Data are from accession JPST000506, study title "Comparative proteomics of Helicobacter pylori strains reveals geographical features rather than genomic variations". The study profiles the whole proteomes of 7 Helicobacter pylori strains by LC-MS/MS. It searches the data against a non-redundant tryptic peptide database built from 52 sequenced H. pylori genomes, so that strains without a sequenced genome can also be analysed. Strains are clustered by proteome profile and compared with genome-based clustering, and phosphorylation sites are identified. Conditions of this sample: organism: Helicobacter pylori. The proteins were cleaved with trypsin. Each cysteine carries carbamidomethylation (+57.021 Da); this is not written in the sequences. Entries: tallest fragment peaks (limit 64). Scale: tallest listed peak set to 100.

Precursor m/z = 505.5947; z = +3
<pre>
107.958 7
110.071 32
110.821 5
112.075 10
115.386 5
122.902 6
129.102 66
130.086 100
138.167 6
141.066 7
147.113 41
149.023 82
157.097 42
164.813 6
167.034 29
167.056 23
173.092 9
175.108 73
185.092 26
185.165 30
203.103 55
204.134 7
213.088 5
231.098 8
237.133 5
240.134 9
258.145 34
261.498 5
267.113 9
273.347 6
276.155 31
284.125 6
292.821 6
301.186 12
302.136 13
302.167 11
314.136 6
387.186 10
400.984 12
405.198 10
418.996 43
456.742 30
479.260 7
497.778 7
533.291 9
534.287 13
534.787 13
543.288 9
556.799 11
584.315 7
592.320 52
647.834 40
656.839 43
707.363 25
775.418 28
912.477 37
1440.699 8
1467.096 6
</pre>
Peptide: TTEATVHEIKEEK (99%)
PTMs: none
Elemental formula: C64H107N17O25
Calculated mass: 1513.7624 Da
Bond coverage: 10 of 12
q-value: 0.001
Protein match: Chaperonin GroEL (groEL, P42383)
Position in protein: 513-525
Observed mass: 1513.762 Da
Peptide ends: one end was not made by the enzyme
Residues whose order the peaks leave open: T5-V6, E8-I9
Explained peaks: {"H immonium": 110.07, "y1-H2O": 129.10, "y1-NH3": 130.09, "y1": 147.11, "internal AT": 173.09, "a2": 175.11, "b2-H2O": 185.09, "b2": 203.10, "internal TE-H2O": 213.09, "internal TE": 231.10, "internal VH": 237.13, "y2-H2O": 258.15, "y2": 276.16, "internal TEA-H2O": 284.13, "internal TEA": 302.14, "b3-H2O": 314.14, "y3-H2O": 387.19, "y3": 405.20, "y7²⁺": 456.74, "internal VHEI": 479.26, "y4": 533.29, "y9²⁺": 556.80, "y10²⁺": 592.32, "y11-H2O²⁺": 647.83, "y11²⁺": 656.84, "y12²⁺": 707.36, "y6": 775.42, "y7": 912.48}